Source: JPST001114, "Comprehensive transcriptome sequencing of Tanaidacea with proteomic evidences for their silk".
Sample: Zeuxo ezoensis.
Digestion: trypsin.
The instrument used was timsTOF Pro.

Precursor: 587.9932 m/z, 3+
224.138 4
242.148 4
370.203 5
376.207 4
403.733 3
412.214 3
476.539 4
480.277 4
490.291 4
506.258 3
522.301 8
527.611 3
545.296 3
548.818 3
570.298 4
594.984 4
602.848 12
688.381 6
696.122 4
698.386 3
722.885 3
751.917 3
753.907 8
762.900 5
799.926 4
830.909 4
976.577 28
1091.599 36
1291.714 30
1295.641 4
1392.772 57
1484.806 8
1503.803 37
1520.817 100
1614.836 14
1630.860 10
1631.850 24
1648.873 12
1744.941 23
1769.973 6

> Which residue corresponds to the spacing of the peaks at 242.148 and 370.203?
A residue mass of 128.059, that of glutamine (Q), matches the observed gap of 128.055.

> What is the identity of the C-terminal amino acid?
It is arginine (R).

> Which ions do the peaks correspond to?
522.301 = y4; 403.733 = y6²⁺; 976.577 = y8; 1091.599 = y9; 602.848 = y10²⁺; 1291.714 = y11; 1392.772 = y12; 1520.817 = y13; 1648.873 = y14; 242.148 = b2; 370.203 = b3; 480.277 = y8-NH3²⁺; 688.381 = y12-NH3²⁺; 1503.803 = y13-NH3; 751.917 = y13-H2O²⁺; 1630.860 = y14-H2O; 1631.850 = y14-NH3; 224.138 = b2-H2O

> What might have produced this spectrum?
LQQTSIN[Deamidated]GLQRPLHR
Chance of being right: 98%
Also possible: nothing close